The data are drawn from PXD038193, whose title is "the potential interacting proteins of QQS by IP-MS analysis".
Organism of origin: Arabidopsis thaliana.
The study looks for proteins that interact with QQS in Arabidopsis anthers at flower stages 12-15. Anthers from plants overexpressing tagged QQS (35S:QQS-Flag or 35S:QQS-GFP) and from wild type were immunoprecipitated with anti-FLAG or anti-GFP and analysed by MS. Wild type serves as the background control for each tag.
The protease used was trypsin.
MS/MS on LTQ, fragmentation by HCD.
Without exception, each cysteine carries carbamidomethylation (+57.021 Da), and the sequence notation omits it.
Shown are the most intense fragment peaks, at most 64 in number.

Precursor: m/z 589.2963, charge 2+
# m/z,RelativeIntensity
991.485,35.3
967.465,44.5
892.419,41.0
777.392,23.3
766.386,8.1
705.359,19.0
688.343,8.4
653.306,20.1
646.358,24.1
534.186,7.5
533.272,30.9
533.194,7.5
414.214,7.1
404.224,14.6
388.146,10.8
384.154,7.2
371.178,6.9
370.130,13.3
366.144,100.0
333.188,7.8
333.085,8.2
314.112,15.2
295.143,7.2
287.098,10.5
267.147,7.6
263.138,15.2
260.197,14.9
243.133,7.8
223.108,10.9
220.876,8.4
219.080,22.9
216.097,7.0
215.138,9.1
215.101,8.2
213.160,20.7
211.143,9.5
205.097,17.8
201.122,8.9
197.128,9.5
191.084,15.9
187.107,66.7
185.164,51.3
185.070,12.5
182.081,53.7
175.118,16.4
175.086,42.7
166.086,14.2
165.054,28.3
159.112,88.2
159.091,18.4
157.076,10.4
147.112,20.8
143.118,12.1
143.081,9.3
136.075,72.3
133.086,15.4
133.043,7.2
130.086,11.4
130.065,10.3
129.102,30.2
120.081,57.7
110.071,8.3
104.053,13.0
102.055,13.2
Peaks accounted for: y1 at 175.118, y3 at 333.188, y4 at 404.224, y5 at 533.272, y7 at 777.392, y8 at 892.419, y9 at 991.485, b2 at 187.107, a2 at 159.112, immonium E at 102.055, immonium M at 104.053
Top candidate: SVVDMIEAASR
Chance of being right: 99%
Modified residues: none; Calculated monoisotopic mass: 1176.5809 Da; Mass error: -2.4 ppm; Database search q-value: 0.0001; Protein match: Uridine kinase-like protein 4 (UKL4, O65583); Species: Arabidopsis thaliana; Measured neutral mass: 1176.578 Da; Residues whose order the peaks leave open: S1-V2, M5-I6, A9-S10